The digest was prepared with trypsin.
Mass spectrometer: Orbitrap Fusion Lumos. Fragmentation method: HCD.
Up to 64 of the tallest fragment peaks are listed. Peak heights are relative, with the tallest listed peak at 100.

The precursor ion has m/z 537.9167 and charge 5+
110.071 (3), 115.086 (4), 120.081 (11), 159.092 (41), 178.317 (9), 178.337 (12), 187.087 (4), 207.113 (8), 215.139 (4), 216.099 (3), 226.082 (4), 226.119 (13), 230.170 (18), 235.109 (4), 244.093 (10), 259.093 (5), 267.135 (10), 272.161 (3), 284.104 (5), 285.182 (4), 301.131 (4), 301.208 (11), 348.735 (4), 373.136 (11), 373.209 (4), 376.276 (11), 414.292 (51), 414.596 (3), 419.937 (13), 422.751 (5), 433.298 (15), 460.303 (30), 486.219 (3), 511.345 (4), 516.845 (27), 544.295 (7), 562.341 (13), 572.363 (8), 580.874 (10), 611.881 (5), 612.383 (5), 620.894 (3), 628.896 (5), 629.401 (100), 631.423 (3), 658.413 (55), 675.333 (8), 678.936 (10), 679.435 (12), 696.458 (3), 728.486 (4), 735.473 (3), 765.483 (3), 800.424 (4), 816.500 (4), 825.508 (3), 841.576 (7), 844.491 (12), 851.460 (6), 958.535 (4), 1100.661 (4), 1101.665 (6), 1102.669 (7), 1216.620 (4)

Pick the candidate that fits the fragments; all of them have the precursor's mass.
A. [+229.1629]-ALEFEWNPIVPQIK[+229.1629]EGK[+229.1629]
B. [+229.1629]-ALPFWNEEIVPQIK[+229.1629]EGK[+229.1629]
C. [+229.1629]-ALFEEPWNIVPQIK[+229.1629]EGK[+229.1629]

Answer: B

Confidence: 99%
Matched peaks:
629.401,y7++
658.413,b4
414.292,b2
159.092,immonium W
460.303,y4++
516.845,y5++
230.170,cleaved tag
433.298,y2
226.119,internal PQ
562.341,y3
419.937,y7+++
679.435,y8++ isotope
844.491,b5
120.081,immonium F
373.136,internal NEE
301.208,b1
376.276,y1
580.874,y6++
678.936,y8++
244.093,internal NE
572.363,y6-NH3++
544.295,internal LPFW
259.093,internal EE
226.082,internal NE-H2O
511.345,b3
301.131,internal WN
1216.620,b8
958.535,b6
816.500,a5
696.458,internal PQIK[+229.1629]
825.508,internal PQIK[+229.1629]E
216.099,internal NE-CO
486.219,internal NEEI
735.473,y9++